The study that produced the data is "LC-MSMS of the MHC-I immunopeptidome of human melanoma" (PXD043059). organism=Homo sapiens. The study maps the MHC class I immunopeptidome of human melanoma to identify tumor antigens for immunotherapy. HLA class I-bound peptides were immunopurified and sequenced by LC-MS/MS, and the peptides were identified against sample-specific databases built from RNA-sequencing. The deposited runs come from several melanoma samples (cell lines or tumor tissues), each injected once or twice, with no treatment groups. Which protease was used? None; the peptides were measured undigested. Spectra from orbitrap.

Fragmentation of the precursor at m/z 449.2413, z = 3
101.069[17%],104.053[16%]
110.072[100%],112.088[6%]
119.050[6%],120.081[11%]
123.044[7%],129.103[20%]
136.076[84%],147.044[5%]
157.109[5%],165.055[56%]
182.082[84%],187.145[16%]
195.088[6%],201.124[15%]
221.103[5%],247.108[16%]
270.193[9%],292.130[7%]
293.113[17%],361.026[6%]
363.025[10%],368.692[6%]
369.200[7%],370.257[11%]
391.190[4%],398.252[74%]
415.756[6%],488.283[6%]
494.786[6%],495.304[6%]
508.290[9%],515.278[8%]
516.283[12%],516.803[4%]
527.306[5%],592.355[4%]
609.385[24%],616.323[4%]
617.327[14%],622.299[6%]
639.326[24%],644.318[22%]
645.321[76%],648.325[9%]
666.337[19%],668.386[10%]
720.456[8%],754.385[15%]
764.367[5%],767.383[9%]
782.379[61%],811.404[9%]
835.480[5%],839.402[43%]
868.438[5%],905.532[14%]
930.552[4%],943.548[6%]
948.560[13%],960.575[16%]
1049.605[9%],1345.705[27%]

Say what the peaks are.
y1 +Y at 182.082 | b2 +RL at 270.193 | b3 +Q at 398.252 | b4 +P at 495.304 | b5 +P at 592.355 | b6 +K at 720.456 | b8 +QG at 905.532 | y2-H2O at 292.130 | y2-NH3 at 293.113 | b7-H2O 2+ at 415.756 | a3 at 370.257 | parent at 1345.705 | internal PPKQG at 508.290 | internal PPKQGM at 639.326 | imm M at 104.053 | imm R-NH3 at 112.088 | imm Y at 136.076

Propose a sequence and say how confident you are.
* RLQPPKQGMQY - confident, 99%

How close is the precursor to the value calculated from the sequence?
The calculated m/z is 449.2397, so the error is +3.6 ppm.

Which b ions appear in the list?
b2, b3, b4, b5, b6 and b8.